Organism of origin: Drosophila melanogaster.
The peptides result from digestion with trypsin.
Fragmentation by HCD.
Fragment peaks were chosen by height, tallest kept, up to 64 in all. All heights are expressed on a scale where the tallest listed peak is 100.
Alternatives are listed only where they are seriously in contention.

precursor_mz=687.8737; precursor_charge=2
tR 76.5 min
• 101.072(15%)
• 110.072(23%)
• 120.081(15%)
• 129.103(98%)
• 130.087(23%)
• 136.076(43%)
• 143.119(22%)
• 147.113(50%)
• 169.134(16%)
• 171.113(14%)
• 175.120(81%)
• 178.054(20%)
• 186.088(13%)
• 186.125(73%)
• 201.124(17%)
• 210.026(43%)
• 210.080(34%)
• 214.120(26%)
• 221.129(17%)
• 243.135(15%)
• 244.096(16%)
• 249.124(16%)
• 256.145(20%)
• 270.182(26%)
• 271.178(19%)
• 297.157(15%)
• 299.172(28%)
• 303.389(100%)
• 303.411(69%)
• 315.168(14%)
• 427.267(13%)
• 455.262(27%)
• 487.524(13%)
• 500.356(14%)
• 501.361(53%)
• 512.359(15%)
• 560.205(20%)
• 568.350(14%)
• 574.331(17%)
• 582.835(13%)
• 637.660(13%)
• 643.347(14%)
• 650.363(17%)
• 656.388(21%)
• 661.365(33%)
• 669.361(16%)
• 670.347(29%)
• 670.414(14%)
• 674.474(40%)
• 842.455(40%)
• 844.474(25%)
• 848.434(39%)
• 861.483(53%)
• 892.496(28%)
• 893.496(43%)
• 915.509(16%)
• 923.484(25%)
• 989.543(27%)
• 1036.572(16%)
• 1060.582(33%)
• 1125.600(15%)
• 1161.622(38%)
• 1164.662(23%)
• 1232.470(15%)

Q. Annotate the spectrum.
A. 101.072 [immonium Q]; 175.120 [y1]; 186.125 [a2]; 214.120 [b2]; 271.178 [y2-NH3]; 297.157 [b3-H2O]; 315.168 [b3]; 574.331 [y6]; 661.365 [y7]; 861.483 [y9]; 989.543 [y10]; 1060.582 [y11]; 1161.622 [y12]

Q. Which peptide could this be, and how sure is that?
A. NVTAQSISGTGALR
Confidence: 0.99

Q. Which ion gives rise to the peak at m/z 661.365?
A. The annotation at m/z 661.365 is y7, which stands for the last 7 residues (SGTGALR), charge 1+.

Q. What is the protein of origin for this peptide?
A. Aspartate aminotransferase (Got2-RA, H5V866), residues 128 to 141; it is shared, with other genes numbering 1.

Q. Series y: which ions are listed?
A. y1, y6, y7, y9, y10, y11 and y12.

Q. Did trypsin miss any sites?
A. Missed cleavages: none.